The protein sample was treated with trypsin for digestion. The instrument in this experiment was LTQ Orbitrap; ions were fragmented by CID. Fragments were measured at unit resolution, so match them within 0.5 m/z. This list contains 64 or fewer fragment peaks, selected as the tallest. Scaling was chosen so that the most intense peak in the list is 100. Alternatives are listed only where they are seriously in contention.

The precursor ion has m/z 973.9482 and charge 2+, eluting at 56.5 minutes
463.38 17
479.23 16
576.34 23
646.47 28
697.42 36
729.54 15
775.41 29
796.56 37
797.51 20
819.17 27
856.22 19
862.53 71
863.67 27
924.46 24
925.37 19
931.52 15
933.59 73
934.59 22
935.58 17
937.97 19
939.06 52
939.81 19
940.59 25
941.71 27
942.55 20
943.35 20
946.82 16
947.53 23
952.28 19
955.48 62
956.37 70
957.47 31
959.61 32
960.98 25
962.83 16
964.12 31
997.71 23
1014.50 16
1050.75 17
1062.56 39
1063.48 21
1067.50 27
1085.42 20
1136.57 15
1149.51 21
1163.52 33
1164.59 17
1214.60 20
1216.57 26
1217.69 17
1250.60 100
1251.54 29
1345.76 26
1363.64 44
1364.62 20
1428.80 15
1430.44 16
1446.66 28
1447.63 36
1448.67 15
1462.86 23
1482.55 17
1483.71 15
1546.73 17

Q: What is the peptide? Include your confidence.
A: FYC(+71.04)VLSTEASEEDLNR (fairly confident, 90%)

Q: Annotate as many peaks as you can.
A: 646.47 is y5, 697.42 is b5, 775.41 is y6, 819.17 is y14^2, 862.53 is y7, 863.67 is y7 M+1, 933.59 is y8, 934.59 is y8 M+1, 1014.50 is b8, 1062.56 is y9, 1063.48 is y9 M+1, 1067.50 is b9-18, 1085.42 is b9, 1163.52 is y10, 1164.59 is y10 M+1, 1250.60 is y11, 1251.54 is y11 M+1, 1345.76 is y12-18, 1363.64 is y12, 1364.62 is y12 M+1, 1462.86 is y13